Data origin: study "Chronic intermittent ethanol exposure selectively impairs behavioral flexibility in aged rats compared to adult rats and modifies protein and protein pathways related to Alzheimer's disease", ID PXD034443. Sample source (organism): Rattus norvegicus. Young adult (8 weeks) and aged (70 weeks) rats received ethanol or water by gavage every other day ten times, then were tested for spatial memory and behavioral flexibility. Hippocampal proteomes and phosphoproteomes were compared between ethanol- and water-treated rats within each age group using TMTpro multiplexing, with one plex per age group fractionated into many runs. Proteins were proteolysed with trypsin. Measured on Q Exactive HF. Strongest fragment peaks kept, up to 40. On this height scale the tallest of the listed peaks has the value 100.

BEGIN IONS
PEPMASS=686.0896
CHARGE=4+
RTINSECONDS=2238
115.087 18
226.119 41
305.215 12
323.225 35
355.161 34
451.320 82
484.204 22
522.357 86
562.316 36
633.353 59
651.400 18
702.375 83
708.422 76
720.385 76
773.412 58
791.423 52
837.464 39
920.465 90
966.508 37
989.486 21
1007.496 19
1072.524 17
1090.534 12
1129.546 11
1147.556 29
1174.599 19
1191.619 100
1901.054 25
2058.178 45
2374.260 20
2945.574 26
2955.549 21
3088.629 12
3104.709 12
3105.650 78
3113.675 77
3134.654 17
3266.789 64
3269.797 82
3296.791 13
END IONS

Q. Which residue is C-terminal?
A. Lysine (K)

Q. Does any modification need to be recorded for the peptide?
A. Yes. To be listed: a TMTpro tag on the N-terminus and a TMTpro tag on K23.

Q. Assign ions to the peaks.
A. {"226.119": "PQ internal", "305.215": "cleaved tag", "355.161": "PQE internal", "451.320": "y1", "484.204": "PQEE internal", "522.357": "y2", "562.316": "b3", "633.353": "b4", "651.400": "y3", "702.375": "b5-18", "708.422": "y4", "720.385": "b5", "773.412": "b6-18", "791.423": "b6", "837.464": "y5", "920.465": "b7", "966.508": "y6", "989.486": "b8-18", "1007.496": "b8", "1147.556": "b10-18", "1174.599": "y8-17", "1191.619": "y8"}

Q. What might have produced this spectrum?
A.
1. [TMTpro]-AGEASAESTGAADGAPQEEGEAK[TMTpro] 99%